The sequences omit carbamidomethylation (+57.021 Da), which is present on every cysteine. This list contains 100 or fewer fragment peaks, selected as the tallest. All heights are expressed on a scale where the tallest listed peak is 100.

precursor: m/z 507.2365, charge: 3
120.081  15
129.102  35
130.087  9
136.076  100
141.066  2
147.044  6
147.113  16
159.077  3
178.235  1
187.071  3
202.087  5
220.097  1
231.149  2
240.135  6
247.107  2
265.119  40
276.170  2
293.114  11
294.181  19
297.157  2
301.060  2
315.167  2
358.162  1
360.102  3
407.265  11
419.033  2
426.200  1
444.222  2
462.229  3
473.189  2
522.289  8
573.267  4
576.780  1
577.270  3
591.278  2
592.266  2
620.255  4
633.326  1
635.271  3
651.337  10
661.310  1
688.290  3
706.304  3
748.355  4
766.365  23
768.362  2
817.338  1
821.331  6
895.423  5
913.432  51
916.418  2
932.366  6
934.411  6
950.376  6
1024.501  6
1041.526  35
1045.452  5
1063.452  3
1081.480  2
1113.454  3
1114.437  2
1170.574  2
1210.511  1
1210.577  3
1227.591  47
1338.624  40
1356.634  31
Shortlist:
- YEGEKFDEDLFK 99%
PTMs: none
Error: -0.1 ppm
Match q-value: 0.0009
Source protein: Protein disulfide-isomerase (LOC113501048, A0A7E5WAY7)
Protein positions: 213-224
Organism: Trichoplusia ni
Measured neutral mass: 1518.688 Da
Annotation: 147.113 y1+ +K; 294.181 y2+ +F; 407.265 y3+ +L; 522.289 y4+ +D; 651.337 y5+ +E; 766.365 y6+ +D; 913.432 y7+ +F; 1041.526 y8+ +K; 1170.574 y9+ +E; 1227.591 y10+ +G; 1356.634 y11+ +E; 293.114 b2+ +YE; 129.102 y1-H2O+; 130.087 y1-NH3+; 276.170 y2-H2O+; 633.326 y5-H2O+; 748.355 y6-H2O+; 895.423 y7-H2O+; 1024.501 y8-NH3+; 576.780 y9-H2O++; 577.270 y9-NH3++; 1210.577 y10-NH3+; 1338.624 y11-H2O+; 265.119 a2+; 159.077 int EG-CO; 187.071 int EG; 297.157 int GEK-H2O; 315.167 int GEK; 358.162 int EDL; 360.102 int DED; 473.189 int DEDL; 120.081 imm. F; 136.076 imm. Y

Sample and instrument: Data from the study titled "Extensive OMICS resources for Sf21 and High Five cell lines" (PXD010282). Species listed for the study: Spodoptera frugiperda and Trichoplusia ni. Sample details: strain: High Five; material: cells; extract: tryptic peptides, high pH reversed-phase prefractionated; method: MaxQuant Andromeda peak list, HCD FTMS. Enzymatic digestion was performed using trypsin. Where isotope peaks gave a fragment's charge, it was converted to its singly charged m/z.